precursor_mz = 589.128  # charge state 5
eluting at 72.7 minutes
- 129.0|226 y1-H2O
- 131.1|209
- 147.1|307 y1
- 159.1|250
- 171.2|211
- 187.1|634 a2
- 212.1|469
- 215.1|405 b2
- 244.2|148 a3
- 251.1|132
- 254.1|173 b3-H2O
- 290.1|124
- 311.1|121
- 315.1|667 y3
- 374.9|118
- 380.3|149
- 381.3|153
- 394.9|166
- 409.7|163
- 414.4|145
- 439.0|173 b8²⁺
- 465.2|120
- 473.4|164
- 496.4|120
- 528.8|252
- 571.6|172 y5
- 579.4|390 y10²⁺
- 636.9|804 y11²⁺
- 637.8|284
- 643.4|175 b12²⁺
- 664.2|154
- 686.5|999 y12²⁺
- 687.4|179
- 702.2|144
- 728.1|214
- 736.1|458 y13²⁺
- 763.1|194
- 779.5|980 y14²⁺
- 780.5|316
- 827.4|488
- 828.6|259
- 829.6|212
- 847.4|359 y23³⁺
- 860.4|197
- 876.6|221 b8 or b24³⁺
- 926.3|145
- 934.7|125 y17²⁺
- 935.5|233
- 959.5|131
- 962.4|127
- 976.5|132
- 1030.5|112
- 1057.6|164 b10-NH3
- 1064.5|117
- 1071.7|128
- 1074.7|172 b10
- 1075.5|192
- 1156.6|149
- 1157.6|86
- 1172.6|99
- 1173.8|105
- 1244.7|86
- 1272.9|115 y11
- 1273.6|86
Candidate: ITGMAFRVPTPNVSVVDLTCRLQKPAK 0.99
PTMs: none; Chemical formula: C130H221N37O36S2; Bonds covered: 13 of 26; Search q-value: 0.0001; Observed mass: 2940.604 Da; Residues whose order the peaks leave open: I1-T2, G3-M4, A5-V8, P9-T10, P11-N12, L18-L22, Q23-K24, P25-A26

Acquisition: The sample analysed here came from Xenopus laevis. Sample conditions: material: egg extract; extract: biotinylated H3.3 N-terminal tail peptide pull-down, streptavidin beads. Protease: trypsin. For these measurements the instrument was Orbitrap Fusion and fragmentation was done by HCD. Low-resolution MS/MS; allow 0.5 m/z on fragment masses.